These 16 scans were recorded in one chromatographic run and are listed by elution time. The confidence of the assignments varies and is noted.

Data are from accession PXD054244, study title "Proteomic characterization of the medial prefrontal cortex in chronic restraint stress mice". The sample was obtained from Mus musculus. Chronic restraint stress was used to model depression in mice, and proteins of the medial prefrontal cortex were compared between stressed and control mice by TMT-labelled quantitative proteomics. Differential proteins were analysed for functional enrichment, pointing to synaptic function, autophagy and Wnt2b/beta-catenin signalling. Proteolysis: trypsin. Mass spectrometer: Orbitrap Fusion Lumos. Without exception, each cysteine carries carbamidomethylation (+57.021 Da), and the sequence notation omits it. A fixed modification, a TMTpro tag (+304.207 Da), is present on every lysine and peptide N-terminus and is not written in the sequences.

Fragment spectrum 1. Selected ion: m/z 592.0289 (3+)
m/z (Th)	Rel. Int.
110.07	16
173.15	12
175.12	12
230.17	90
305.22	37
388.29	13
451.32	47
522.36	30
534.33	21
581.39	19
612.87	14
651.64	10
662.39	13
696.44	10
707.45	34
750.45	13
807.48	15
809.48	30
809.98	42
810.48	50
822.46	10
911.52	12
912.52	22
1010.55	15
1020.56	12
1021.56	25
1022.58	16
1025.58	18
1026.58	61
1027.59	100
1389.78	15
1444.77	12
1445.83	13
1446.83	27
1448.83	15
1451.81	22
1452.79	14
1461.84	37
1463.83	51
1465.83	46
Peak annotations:
| m/z | ion |
|---|---|
| 451.32 | y1 |
| 305.22 | whole tag |
| 707.45 | y4 |
| 522.36 | y2 |
| 534.33 | b4++ |
| 662.39 | b7++ |
Likeliest peptide: KNTDNAAK - 90%

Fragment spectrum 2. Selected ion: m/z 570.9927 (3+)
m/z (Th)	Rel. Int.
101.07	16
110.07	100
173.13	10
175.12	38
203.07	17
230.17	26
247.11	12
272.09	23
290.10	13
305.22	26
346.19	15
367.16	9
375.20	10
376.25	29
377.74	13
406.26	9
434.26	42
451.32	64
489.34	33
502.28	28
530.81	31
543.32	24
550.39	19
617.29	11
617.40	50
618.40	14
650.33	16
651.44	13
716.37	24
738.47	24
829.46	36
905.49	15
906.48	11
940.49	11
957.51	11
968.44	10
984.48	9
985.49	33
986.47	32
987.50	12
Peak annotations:
| m/z | ion |
|---|---|
| 110.07 | imm(H) |
| 617.40 | b3 |
| 175.12 | y1 |
| 829.46 | y7 |
| 489.34 | b2 |
| 376.25 | b1 |
| 502.28 | y4 |
| 305.22 | whole tag |
| 716.37 | y6 |
| 101.07 | imm(Q) |
| 377.74 | b4++ |
| 940.49 | y8-NH3 |
| 957.51 | y8 |
Likeliest peptide: ALQHQLVDQQAR - 99%

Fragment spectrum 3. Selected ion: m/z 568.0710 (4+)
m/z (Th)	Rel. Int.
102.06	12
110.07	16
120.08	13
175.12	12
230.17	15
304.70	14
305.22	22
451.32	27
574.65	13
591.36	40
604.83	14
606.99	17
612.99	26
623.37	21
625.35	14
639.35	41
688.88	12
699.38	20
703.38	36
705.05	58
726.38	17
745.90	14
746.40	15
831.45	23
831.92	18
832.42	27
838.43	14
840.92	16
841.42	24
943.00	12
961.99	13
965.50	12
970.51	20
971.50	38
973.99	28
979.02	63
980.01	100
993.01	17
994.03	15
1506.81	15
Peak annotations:
| m/z | ion |
|---|---|
| 639.35 | b8++ |
| 591.36 | b2-NH3 |
| 451.32 | y1 |
| 831.45 | y12++ |
| 305.22 | whole tag |
| 623.37 | y3 |
| 726.38 | y10++ |
| 606.99 | b13+++ |
| 746.40 | b10++ isotope |
| 745.90 | b10++ |
| 304.70 | b2++ |
| 604.83 | y8++ |
| 120.08 | imm(F) |
| 102.06 | imm(E) |
| 688.88 | b9++ |
Likeliest peptide: FRPLNESEVNRGDK - 99%

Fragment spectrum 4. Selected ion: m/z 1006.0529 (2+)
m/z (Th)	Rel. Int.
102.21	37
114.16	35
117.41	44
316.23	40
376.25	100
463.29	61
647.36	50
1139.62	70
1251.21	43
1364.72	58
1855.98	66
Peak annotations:
| m/z | ion |
|---|---|
| 376.25 | b1 |
| 1139.62 | y10 |
| 463.29 | b2 |
| 1364.72 | y12 |
| 647.36 | b4 |
Likeliest peptide: ASPSPQPSSQPLQINR - 90%

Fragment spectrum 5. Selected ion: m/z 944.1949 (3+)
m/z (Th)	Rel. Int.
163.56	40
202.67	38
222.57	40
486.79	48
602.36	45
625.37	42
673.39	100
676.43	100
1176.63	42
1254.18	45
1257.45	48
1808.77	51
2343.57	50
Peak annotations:
| m/z | ion |
|---|---|
| 673.39 | b4 |
| 676.43 | y3 |
| 486.79 | y6++ |
Likeliest peptide: EPAAPASPAPSPVPSPTPAQPQK - 60%

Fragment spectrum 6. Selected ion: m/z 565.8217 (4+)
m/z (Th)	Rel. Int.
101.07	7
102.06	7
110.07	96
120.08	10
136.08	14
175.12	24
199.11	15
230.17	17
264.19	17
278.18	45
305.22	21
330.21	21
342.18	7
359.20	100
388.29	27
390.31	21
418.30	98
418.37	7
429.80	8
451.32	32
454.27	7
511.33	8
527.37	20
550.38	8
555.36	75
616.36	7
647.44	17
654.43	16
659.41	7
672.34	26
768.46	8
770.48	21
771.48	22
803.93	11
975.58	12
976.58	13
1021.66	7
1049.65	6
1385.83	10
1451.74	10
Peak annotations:
| m/z | ion |
|---|---|
| 359.20 | y3 |
| 418.30 | b1 |
| 110.07 | imm(H) |
| 555.36 | b2 |
| 278.18 | b2++ |
| 672.34 | y6 |
| 175.12 | y1 |
| 390.31 | a1 |
| 305.22 | whole tag |
| 527.37 | a2 |
| 654.43 | b3 |
| 199.11 | internal-PT |
| 803.93 | y11++ |
| 120.08 | imm(F) |
| 102.06 | imm(E) |
| 342.18 | y3-NH3 |
| 659.41 | internal-PEK |
Likeliest peptide: LHVPEKFEPTDPSR - 90%

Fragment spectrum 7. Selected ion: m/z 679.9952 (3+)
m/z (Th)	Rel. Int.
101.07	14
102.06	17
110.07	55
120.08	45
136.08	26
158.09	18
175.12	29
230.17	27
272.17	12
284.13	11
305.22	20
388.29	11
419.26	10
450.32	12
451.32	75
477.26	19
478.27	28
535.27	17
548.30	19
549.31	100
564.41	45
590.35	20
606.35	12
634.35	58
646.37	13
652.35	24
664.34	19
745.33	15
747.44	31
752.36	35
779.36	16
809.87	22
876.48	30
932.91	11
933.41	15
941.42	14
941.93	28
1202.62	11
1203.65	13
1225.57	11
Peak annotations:
| m/z | ion |
|---|---|
| 120.08 | imm(F) |
| 752.36 | y13++ |
| 175.12 | y1 |
| 136.08 | imm(Y) |
| 809.87 | y14++ |
| 305.22 | whole tag |
| 664.34 | y6 |
| 158.09 | y1-NH3 |
| 535.27 | b2 |
| 779.36 | y7 |
| 745.33 | b10++ |
| 1225.57 | y11-NH3 |
Likeliest peptide: DDFNSGYRDDFLGGR - 90%

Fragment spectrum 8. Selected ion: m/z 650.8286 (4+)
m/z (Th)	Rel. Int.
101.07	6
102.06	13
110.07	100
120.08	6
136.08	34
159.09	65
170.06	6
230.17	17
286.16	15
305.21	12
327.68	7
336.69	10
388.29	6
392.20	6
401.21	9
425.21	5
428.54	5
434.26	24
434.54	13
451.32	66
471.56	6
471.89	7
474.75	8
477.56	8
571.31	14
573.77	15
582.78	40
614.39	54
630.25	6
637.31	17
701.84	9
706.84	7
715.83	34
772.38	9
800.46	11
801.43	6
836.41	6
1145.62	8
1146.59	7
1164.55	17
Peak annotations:
| m/z | ion |
|---|---|
| 110.07 | imm(H) |
| 451.32 | y1 |
| 159.09 | imm(W) |
| 614.39 | y2 |
| 582.78 | b7++ |
| 715.83 | b9++ |
| 136.08 | imm(Y) |
| 434.26 | b1 |
| 1164.55 | b7 |
| 573.77 | b7-H2O++ |
| 286.16 | b2++ |
| 571.31 | b2 |
| 102.06 | imm(E) |
| 434.54 | b8+++ |
| 305.21 | whole tag |
| 800.46 | y3 |
| 336.69 | b3++ |
| 401.21 | b4++ |
| 772.38 | b10++ |
| 474.75 | b5++ |
| 477.56 | b9+++ |
| 327.68 | b3-H2O++ |
| 120.08 | imm(F) |
| 101.07 | imm(Q) |
| 836.41 | b11++ |
| 392.20 | b4-H2O++ |
Likeliest peptide: EHTEFTDHELQEWYK - 99%

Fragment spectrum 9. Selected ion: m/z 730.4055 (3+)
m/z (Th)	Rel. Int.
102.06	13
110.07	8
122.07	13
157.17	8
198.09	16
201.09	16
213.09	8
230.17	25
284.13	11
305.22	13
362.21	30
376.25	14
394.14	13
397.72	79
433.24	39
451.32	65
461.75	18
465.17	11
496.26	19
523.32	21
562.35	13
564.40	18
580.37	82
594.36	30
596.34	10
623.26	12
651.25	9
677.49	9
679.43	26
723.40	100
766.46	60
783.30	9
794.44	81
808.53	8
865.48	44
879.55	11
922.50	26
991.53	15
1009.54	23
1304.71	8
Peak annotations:
| m/z | ion |
|---|---|
| 723.40 | b4 |
| 580.37 | y2 |
| 794.44 | b5 |
| 451.32 | y1 |
| 766.46 | y4 |
| 865.48 | b6 |
| 594.36 | b3 |
| 679.43 | y3 |
| 922.50 | b7 |
| 1009.54 | b8 |
| 523.32 | b2 |
| 201.09 | internal-AE |
| 991.53 | b8-H2O |
| 376.25 | b1 |
| 305.22 | whole tag |
| 102.06 | imm(E) |
| 562.35 | y2-H2O |
| 879.55 | y5 |
Likeliest peptide: AFAEAAGSAETLSVEK - 99%

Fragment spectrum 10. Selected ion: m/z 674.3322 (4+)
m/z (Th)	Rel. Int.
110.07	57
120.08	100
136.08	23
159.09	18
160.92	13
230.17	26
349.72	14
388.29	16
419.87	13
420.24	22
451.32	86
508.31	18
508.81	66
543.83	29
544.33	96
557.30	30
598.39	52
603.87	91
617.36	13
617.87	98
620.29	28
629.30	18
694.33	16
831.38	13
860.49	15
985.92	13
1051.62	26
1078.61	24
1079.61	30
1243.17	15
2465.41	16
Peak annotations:
| m/z | ion |
|---|---|
| 120.08 | imm(F) |
| 451.32 | y1 |
| 110.07 | imm(H) |
| 598.39 | y2 |
| 557.30 | b2 |
| 620.29 | b8-H2O++ |
| 136.08 | imm(Y) |
| 420.24 | b1 |
| 629.30 | b8++ |
| 159.09 | imm(W) |
| 419.87 | b8+++ |
Likeliest peptide: DHPESYHSFMWNNFFK - 90%

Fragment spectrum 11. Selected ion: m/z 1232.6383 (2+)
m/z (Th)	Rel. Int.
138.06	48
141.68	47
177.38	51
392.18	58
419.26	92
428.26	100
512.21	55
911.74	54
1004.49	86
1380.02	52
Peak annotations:
| m/z | ion |
|---|---|
| 419.26 | b1 |
| 1004.49 | y9 |
| 392.18 | y3 |
Likeliest peptide: NPSIVGVLCTDSQGLNLGCR - 60%

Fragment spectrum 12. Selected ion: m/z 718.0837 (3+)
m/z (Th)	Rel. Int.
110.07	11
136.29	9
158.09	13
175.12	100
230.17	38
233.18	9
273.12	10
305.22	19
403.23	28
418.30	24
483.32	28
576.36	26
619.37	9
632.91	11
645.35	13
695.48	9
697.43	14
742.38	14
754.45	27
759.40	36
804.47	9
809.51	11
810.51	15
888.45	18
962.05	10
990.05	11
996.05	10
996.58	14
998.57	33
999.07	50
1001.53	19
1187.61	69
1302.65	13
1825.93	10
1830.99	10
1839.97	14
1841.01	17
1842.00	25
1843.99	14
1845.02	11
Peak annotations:
| m/z | ion |
|---|---|
| 175.12 | y1 |
| 1187.61 | y9 |
| 759.40 | y6 |
| 403.23 | y3 |
| 483.32 | b3++ |
| 754.45 | b7++ |
| 576.36 | b4++ |
| 418.30 | b1 |
| 305.22 | whole tag |
| 1001.53 | y8 |
| 888.45 | y7 |
| 697.43 | b6++ |
| 742.38 | y6-NH3 |
| 1302.65 | y10 |
| 158.09 | y1-NH3 |
| 645.35 | y5 |
| 632.91 | b5++ |
| 273.12 | y2-NH3 |
Likeliest peptide: LKDWIENLEIDR - 99%

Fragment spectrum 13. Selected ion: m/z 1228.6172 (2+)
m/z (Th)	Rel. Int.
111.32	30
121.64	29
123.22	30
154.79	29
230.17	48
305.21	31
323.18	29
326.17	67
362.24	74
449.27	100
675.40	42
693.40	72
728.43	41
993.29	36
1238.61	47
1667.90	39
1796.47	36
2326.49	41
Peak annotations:
| m/z | ion |
|---|---|
| 449.27 | b2 |
| 362.24 | b1 |
| 693.40 | b4 |
| 326.17 | internal-PEV |
| 1238.61 | y10 |
| 305.21 | whole tag |
Likeliest peptide: GSPFPEVAESVQQELESYR - 60%

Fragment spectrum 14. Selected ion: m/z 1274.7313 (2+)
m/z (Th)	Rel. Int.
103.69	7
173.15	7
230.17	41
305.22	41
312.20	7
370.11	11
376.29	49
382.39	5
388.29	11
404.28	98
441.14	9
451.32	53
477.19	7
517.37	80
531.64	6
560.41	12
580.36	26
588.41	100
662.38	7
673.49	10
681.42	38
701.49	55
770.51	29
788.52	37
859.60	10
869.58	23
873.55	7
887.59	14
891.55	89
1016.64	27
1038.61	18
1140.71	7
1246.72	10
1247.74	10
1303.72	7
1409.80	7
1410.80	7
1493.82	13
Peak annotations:
| m/z | ion |
|---|---|
| 588.41 | b3 |
| 404.28 | b1 |
| 891.55 | y5 |
| 517.37 | b2 |
| 701.49 | b4 |
| 451.32 | y1 |
| 376.29 | a1 |
| 305.22 | whole tag |
| 681.42 | y3 |
| 788.52 | b5 |
| 770.51 | b5-H2O |
| 1016.64 | b7 |
| 580.36 | y2 |
| 869.58 | b6-H2O |
| 1038.61 | y6 |
| 887.59 | b6 |
| 560.41 | a3 |
| 1247.74 | b9 isotope |
| 859.60 | a6 |
| 673.49 | a4 |
| 1246.72 | b9 |
| 873.55 | y5-H2O |
| 1410.80 | b10 isotope |
| 1409.80 | b10 |
Likeliest peptide: VLALSVETEYTFPLTEK - 99%

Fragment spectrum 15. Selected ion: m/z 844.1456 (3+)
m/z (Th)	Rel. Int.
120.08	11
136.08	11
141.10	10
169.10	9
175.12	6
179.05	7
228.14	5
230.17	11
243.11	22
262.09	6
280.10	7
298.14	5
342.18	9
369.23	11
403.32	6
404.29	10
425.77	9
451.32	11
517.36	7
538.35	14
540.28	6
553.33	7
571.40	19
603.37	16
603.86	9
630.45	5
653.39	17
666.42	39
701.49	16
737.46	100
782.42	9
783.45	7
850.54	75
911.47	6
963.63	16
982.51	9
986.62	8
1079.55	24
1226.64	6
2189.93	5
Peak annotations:
| m/z | ion |
|---|---|
| 737.46 | b4 |
| 850.54 | b5 |
| 666.42 | b3 |
| 1079.55 | y7 |
| 243.11 | internal-NQ |
| 653.39 | y3 |
| 963.63 | b6 |
| 538.35 | y2 |
| 451.32 | y1 |
| 120.08 | imm(F) |
| 141.10 | internal-PA-CO |
| 982.51 | y6 |
| 342.18 | internal-NQV |
| 782.42 | y4 |
| 169.10 | internal-PA |
| 553.33 | b2 |
| 911.47 | y5 |
| 540.28 | y7++ |
| 1226.64 | y8 |
| 228.14 | internal-IN |
| 298.14 | internal-PAE |
Likeliest peptide: TFLALINQVFPAEEDSK - 99%

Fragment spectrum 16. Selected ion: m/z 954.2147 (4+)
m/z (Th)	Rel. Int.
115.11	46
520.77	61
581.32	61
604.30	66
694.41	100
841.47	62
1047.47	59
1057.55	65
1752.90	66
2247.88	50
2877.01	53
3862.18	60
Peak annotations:
| m/z | ion |
|---|---|
| 694.41 | b3 |
| 1057.55 | b6 |
| 841.47 | b4 |
| 581.32 | b2 |
| 1047.47 | y9 |
Likeliest peptide: EFIFSELLANLYSCGDQNTLM(ox)EESAEQAQR - 60%